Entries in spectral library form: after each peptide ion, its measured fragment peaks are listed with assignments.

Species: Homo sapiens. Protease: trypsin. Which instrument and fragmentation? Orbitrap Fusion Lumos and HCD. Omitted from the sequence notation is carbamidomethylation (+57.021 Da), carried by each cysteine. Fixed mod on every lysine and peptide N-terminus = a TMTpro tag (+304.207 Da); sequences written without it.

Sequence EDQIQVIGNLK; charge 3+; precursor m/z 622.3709
110.071 2
120.081 4
136.076 2
175.119 2
178.406 25
178.412 5
183.112 2
185.164 3
200.139 6 int. QV-CO
228.134 2 int. QV
230.170 5
233.180 2
242.149 6 int. QI
244.092 2 int. DQ
285.155 4 int. IGN
286.165 3
305.214 5 intact tag
323.225 2
339.175 4
364.201 3
373.206 5
388.288 5
395.717 17
404.230 2
418.298 2
419.240 3
434.257 8 b1
450.318 2
451.320 53 y1
452.283 2
459.746 6
461.304 2
509.280 7
546.357 2
549.284 15 b2
564.404 16 y2
566.311 10
574.388 2
598.388 2
605.319 2
649.348 4 a3
661.421 2 y3-NH3
671.404 2
676.340 4
677.342 100 b3
678.447 14 y3
691.394 3
696.352 3
707.897 2
718.442 13 y4-NH3
734.466 2
735.468 44 y4
746.437 3
762.431 7 a4
790.427 43 b4
807.455 2
831.527 6 y5-NH3
848.552 17 y5
890.491 3 a5
918.485 44 b5
930.595 2 y6-NH3
947.621 6 y6
989.559 2 a6
1017.553 16 b6
Conf.: 99%